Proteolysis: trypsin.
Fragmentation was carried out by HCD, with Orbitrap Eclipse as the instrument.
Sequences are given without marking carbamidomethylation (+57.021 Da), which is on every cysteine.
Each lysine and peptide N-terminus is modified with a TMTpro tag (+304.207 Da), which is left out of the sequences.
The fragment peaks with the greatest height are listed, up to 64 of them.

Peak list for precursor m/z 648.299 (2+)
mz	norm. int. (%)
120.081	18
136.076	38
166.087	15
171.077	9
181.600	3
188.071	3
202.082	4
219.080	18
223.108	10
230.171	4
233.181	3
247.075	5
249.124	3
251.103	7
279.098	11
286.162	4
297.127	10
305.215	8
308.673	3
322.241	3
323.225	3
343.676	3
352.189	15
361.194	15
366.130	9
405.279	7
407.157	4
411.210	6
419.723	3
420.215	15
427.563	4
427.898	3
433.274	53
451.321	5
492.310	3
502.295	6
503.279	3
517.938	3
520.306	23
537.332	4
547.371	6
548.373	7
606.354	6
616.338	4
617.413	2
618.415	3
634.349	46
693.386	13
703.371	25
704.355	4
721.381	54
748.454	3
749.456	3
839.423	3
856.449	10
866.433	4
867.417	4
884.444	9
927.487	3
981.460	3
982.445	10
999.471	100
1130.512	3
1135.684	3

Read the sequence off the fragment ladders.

The precursor has m/z 648.299 and charge 2+, which gives a neutral mass of 1294.583 Da.

b ladder (N-terminus first), start = proton (1.007):
b1 433.274: +432.267 = Q with the terminal +304.21
b2 520.306: +87.032 = S
b3 634.349: +114.043 = N
b4 721.381: +87.032 = S
b5 884.444: +163.063 = Y
b6 999.471: +115.027 = D
b7 1130.512: +131.041 = M
MH+ less water exceeds the last b ion by 147.07, corresponding to F

Result: QSNSYDMF, 1294.582 Da (calculated).

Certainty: 0.99
Marked peaks:
immonium F	120.081
immonium Y	136.076
y1	166.087
SN internal	202.082
DM-CO internal	219.080
SY-CO internal	223.108
DM internal	247.075
SY internal	251.103
YD internal	279.098
y2	297.127
intact tag	305.215
SYD internal	366.130
a1	405.279
b1	433.274
a2	492.310
b2-H2O	502.295
b2-NH3	503.279
b2	520.306
a3	606.354
b3-H2O	616.338
b3	634.349
a4	693.386
b4-H2O	703.371
b4-NH3	704.355
b4	721.381
a5	856.449
b5-H2O	866.433
b5-NH3	867.417
b5	884.444
b6-H2O	981.460
b6-NH3	982.445
b6	999.471
b7	1130.512